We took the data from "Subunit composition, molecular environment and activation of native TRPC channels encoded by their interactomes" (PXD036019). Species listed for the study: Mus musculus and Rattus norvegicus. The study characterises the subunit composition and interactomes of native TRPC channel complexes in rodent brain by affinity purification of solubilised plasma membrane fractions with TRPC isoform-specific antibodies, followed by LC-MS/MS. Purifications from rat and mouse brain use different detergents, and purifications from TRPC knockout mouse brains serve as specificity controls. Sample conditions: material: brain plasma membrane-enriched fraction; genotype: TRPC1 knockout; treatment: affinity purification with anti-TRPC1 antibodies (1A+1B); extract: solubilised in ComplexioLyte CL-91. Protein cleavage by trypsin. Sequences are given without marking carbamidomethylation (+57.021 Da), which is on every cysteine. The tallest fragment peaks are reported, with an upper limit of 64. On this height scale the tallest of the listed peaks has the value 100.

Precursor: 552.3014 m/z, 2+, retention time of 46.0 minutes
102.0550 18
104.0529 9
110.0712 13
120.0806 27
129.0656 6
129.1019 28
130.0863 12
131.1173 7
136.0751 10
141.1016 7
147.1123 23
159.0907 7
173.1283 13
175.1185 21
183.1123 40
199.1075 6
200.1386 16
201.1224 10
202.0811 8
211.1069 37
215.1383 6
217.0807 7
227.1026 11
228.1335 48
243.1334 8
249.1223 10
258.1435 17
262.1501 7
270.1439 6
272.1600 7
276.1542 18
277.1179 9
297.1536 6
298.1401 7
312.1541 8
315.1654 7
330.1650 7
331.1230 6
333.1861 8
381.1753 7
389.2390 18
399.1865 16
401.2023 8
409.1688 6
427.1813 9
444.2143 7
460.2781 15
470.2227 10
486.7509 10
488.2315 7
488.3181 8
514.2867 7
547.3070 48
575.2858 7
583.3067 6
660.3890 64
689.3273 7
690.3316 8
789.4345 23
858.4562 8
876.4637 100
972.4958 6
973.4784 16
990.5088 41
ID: LNSELSALEK [0.99]
Modified residues: none
Calculated mass: 1102.5870 Da
Mass error: +1.1 ppm
Intensity explained: 74%
Cleavages seen: 9 of 9
Precursor neutral mass: 1102.588 Da
Stretches of unproven order: none
Ions assigned: 147.1123 [y1], 276.1542 [y2], 389.2390 [y3], 460.2781 [y4], 547.3070 [y5], 660.3890 [y6], 789.4345 [y7], 876.4637 [y8], 990.5088 [y9], 228.1335 [b2], 315.1654 [b3], 129.1019 [y1-H2O], 130.0863 [y1-NH3], 258.1435 [y2-H2O], 858.4562 [y8-H2O], 972.4958 [y9-H2O], 973.4784 [y9-NH3], 486.7509 [y9-H2O++], 211.1069 [b2-NH3], 297.1536 [b3-H2O], 298.1401 [b3-NH3], 427.1813 [b4-NH3], 200.1386 [a2], 173.1283 [int(LS-CO)], 183.1123 [int(LS-H2O)], 201.1224 [int(LS)], 202.0811 [int(NS)], 215.1383 [int(EL-CO)], 217.0807 [int(SE)], 243.1334 [int(EL)], 272.1600 [int(LSA)], 312.1541 [int(SEL-H2O)], 330.1650 [int(SEL)], 331.1230 [int(NSE)], 401.2023 [int(ELSA)], 444.2143 [int(NSEL)], 102.0550 [E immonium]